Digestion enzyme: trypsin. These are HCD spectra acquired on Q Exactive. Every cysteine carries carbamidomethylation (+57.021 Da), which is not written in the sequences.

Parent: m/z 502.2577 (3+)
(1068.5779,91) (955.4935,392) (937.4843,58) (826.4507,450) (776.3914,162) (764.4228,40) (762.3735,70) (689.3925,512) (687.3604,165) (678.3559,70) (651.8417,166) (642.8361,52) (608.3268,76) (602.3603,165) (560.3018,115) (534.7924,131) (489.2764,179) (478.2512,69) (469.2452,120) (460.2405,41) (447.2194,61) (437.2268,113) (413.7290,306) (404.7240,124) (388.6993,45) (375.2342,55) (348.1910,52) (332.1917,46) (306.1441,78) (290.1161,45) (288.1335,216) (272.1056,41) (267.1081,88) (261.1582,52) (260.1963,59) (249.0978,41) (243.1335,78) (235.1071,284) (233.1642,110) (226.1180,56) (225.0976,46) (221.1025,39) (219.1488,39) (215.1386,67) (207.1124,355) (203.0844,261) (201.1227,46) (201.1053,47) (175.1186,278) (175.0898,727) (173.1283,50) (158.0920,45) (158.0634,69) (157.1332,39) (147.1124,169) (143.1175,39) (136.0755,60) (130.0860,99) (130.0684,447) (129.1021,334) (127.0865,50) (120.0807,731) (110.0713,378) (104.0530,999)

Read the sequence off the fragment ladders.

The neutral mass of the precursor (m/z 502.2577, 3+) is 1503.751 Da.

From a start of water plus a proton (19.018), the y ions read from the C-terminal end:
y1 175.1186: +156.1008 = R
y3 375.2342: +200.1156 = a mass that would fit L/I + S, or T + V
y4 489.2764: +114.0422 = N
y5 602.3603: +113.0839 = L/I
y6 689.3925: +87.0322 = S
y7 826.4507: +137.0582 = H
y8 955.4935: +129.0428 = E
y9 1068.5779: +113.0844 = L/I
The last y ion falls 436.18 short of MH+, which corresponds to a gap (residues unknown)

Stepping through the b ions from the N-terminus, beginning from a proton (1.007):
b2 203.0844: +202.0771 = a mass that would fit A + M, or D + S, or T + T
b3 290.1161: +87.0317 = S

Between the cleavages of b 290.1161 and y 1068.5779, by the precursor mass: 147.07 = F

These steps get as far as [202.0771]SFLEHSLN[200.1156]R, leaving the gaps open. Read L as L or I.

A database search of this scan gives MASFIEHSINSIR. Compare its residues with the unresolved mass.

202.0771 = MA (calculated 202.078)
200.1156 = SI (calculated 200.116)
The peptide's calculated mass is 1503.750 Da.

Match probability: 0.99
Fragment annotation: y1 = 175.1186, y3 = 375.2342, y4 = 489.2764, y5 = 602.3603, y6 = 689.3925, y7 = 826.4507, y7^2 = 413.7290, y8 = 955.4935, y8^2 = 478.2512, y9 = 1068.5779, y9^2 = 534.7924, y10^2 = 608.3268, y11^2 = 651.8417, y12^2 = 687.3604, b2 = 203.0844, b3 = 290.1161, y1-NH3 = 158.0920, y7-H2O^2 = 404.7240, y8-H2O = 937.4843, y8-H2O^2 = 469.2452, y11-H2O^2 = 642.8361, y12-H2O^2 = 678.3559, b3-H2O = 272.1056, a2 = 175.0898, int SI-CO = 173.1283, int SI = 201.1227, int SF-CO = 207.1124, int IE-CO = 215.1386, int HS = 225.0976, int FI-CO = 233.1642, int SF = 235.1071, int IE = 243.1335, int EH-H2O = 249.0978, int FI = 261.1582, int EH = 267.1081, int ASF-H2O = 288.1335, int ASF = 306.1441, int SFI = 348.1910, immonium M = 104.0530, immonium H = 110.0713, immonium F = 120.0807